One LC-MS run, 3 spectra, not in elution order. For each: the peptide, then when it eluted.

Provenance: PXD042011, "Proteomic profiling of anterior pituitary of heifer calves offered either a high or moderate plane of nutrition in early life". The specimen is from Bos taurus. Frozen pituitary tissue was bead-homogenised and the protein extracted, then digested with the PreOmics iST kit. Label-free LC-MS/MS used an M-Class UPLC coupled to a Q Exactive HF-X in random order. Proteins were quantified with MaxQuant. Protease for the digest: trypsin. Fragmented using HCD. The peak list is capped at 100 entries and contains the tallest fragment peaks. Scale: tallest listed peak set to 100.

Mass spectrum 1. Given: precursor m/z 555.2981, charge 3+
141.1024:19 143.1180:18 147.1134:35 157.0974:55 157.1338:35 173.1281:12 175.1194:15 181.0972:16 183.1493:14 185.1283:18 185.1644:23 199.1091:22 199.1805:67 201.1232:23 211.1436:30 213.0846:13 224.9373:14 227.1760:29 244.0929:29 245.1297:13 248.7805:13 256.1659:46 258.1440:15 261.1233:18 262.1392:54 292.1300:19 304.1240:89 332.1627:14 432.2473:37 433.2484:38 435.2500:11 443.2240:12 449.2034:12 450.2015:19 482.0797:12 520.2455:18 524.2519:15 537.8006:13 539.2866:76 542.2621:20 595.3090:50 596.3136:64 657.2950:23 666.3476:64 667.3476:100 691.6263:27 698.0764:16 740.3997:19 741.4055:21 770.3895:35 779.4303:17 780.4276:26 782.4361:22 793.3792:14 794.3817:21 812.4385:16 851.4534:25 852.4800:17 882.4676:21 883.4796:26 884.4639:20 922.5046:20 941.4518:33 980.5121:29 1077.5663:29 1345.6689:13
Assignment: GVVLSMPPIIN(+0.98)GNHSK, highly likely, 95%
Fragment ions:
* 147.11 = y1
* 542.26 = y5
* 657.30 = y6
* 770.39 = y7
* 883.48 = y8
* 980.51 = y9
* 1077.57 = y10
* 539.29 = y10(2+)
* 157.10 = b2
* 256.17 = b3
* 524.25 = y5-H2O
* 332.16 = int LSM
Recorded at 68.4 min

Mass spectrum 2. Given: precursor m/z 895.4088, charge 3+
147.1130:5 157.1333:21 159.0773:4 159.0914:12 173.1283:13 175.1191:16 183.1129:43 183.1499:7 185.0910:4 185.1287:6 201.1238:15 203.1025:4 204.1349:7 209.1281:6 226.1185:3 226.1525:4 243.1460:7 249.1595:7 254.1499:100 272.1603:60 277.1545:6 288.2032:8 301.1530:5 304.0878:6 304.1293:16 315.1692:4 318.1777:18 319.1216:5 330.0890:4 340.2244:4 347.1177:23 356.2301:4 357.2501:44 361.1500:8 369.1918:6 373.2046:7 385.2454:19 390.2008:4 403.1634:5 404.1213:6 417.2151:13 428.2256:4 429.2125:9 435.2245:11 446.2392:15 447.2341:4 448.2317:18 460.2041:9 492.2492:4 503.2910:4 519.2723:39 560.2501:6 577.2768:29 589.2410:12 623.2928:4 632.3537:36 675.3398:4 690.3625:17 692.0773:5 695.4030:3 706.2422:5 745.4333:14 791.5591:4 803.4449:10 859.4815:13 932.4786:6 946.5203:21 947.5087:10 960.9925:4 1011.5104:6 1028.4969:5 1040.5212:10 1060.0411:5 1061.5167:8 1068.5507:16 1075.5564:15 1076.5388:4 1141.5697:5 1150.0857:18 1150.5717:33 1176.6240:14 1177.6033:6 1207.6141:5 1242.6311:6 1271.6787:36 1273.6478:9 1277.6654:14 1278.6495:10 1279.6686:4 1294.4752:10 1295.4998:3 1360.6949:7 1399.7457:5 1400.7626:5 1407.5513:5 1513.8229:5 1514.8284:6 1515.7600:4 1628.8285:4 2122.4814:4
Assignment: WC(+57.02)LESSQC(+57.02)QDLTTESNLLAC(+57.02)IR, almost certain, 99%
Fragment ions:
* 175.12 = y1
* 288.20 = y2
* 448.23 = y3
* 519.27 = y4
* 632.35 = y5
* 745.43 = y6
* 859.48 = y7
* 946.52 = y8
* 1075.56 = y9
* 1176.62 = y10
* 1277.67 = y11
* 347.12 = b2
* 460.20 = b3
* 589.24 = b4
* 1294.48 = b10
* 1407.55 = b11
* 319.12 = a2
* 315.17 = int SNL
* 403.16 = int C(+57.02)LE
* 404.12 = int C(+57.02)QD
* 159.09 = imm. W
Recorded at 93.5 min

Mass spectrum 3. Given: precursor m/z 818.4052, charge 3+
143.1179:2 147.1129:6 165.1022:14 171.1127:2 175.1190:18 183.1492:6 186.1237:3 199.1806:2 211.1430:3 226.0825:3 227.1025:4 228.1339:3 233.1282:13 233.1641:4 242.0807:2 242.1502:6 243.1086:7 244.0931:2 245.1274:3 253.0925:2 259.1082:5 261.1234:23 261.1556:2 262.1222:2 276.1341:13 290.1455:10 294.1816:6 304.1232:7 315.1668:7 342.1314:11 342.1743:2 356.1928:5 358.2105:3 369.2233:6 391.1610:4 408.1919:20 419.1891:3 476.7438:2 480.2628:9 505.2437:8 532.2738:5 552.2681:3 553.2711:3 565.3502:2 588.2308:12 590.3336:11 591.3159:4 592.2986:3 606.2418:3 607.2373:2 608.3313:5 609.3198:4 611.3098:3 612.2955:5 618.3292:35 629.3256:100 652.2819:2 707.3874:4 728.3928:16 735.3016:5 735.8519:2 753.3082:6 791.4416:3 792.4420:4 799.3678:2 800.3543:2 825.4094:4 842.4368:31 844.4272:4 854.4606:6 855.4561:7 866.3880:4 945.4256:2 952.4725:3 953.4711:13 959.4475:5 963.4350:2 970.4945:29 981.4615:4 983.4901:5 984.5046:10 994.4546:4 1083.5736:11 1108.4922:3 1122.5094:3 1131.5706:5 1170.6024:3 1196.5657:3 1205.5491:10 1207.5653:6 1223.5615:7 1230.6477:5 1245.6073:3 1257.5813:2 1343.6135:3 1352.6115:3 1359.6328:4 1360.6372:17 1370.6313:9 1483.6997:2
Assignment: PYFPIPEDYTFIQNVPLEDR, almost certain, 99%
Fragment ions:
* 175.12 = y1
* 290.15 = y2
* 419.19 = y3
* 532.27 = y4
* 629.33 = y5
* 315.17 = y5(2+)
* 728.39 = y6
* 842.44 = y7
* 970.49 = y8
* 1083.57 = y9
* 1230.65 = y10
* 261.12 = b2
* 408.19 = b3
* 505.24 = b4
* 618.33 = b5
* 844.43 = b7
* 959.45 = b8
* 1122.51 = b9
* 1223.56 = b10
* 1370.63 = b11
* 611.31 = y5-H2O
* 612.30 = y5-NH3
* 825.41 = y7-NH3
* 953.47 = y8-NH3
* 476.74 = y8-H2O(2+)
* 1205.55 = b10-H2O
* 1352.61 = b11-H2O
* 233.13 = a2
* 590.33 = a5
* 183.15 = int PI-CO
* 211.14 = int PI
* 227.10 = int PE
* 242.15 = int IQ
* 243.11 = int QN
* 245.13 = int FP
* 342.13 = int PED
* 342.17 = int QNV
* 356.19 = int IQN
* 358.21 = int FPI
* 552.27 = int PIPED
* 606.24 = int PEDYT
* 753.31 = int PEDYTF
Recorded at 97.9 min